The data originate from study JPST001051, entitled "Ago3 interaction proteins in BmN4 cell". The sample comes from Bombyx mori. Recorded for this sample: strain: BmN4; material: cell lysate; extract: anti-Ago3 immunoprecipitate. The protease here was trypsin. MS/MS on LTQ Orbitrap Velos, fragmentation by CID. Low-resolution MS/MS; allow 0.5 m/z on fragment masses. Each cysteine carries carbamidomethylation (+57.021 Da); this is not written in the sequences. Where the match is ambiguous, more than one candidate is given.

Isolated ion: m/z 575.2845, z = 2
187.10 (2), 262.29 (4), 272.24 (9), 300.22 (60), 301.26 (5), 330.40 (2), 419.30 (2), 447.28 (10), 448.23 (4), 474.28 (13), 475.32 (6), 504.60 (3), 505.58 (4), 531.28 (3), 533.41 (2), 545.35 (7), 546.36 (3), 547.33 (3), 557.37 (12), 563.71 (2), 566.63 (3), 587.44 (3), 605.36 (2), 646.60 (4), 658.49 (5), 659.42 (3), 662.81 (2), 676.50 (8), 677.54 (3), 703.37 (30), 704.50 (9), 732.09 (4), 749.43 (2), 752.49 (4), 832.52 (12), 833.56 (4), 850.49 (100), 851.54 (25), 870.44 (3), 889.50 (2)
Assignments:
y2	262.29
a2	272.24
b2	300.22
a3	419.30
b3	447.28
y4	474.28
y5	545.35
y5 isotope	546.36
b5-H2O	587.44
b5	605.36
b6-H2O	658.49
b6-H2O isotope	659.42
b6	676.50
b6 isotope	677.54
y7	703.37
y7 isotope	704.50
y8-H2O	832.52
y8-H2O isotope	833.56
y8	850.49
y8 isotope	851.54
b8-H2O	870.44
Rank 1: LWFGTAPDDK [high]
Chemical formula: C54H76N12O16
Theoretical neutral mass: 1148.5502 Da
Error: +3.7 ppm
Bonds covered: 5 of 9
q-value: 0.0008